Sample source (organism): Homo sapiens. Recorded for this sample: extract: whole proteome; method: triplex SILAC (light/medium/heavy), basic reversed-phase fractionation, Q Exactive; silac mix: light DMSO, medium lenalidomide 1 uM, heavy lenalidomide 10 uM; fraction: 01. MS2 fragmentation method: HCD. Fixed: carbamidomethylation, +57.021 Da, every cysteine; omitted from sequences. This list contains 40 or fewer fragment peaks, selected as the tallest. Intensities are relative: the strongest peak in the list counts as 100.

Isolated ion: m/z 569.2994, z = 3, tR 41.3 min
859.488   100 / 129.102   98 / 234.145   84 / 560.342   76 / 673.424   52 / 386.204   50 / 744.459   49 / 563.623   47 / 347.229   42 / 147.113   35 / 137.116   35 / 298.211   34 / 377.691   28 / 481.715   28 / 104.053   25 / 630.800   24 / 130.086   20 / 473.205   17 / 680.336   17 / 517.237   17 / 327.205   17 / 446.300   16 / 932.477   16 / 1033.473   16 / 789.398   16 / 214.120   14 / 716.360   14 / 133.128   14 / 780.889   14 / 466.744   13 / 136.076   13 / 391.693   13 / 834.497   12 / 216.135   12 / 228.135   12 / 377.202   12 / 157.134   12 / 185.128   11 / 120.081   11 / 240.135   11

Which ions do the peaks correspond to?
147.11	y1+ +K
234.15	y2+ +S
347.23	y3+ +L
446.30	y4+ +V
560.34	y5+ +N
673.42	y6+ +I
744.46	y7+ +A
859.49	y8+ +D
789.40	y14++
716.36	b6+
481.72	b8++ +MD
1033.47	b9+ +A
517.24	b9++
630.80	b11++ +IN
680.34	b12++ +V
129.10	y1-H2O+
130.09	y1-NH3+
216.14	y2-H2O+
780.89	y14-NH3++
240.14	b2-H2O+
473.21	b8-NH3++
563.62	precursor-NH3+++
157.13	internal-AI-CO
185.13	internal-AI
214.12	internal-NV
228.14	internal-IN
327.21	internal-INV
104.05	imm. M

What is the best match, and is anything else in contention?
KENKDTMDAINVLSK (99%)

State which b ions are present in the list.
b6, b8, b9, b11 and b12.

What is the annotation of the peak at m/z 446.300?
The peak at m/z 446.300 is assigned to y4+, which represents the last 4 residues (VLSK), charge 1+.

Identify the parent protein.
Pseudouridylate synthase 7 homolog (PUS7, Q96PZ0), residues 264 to 278.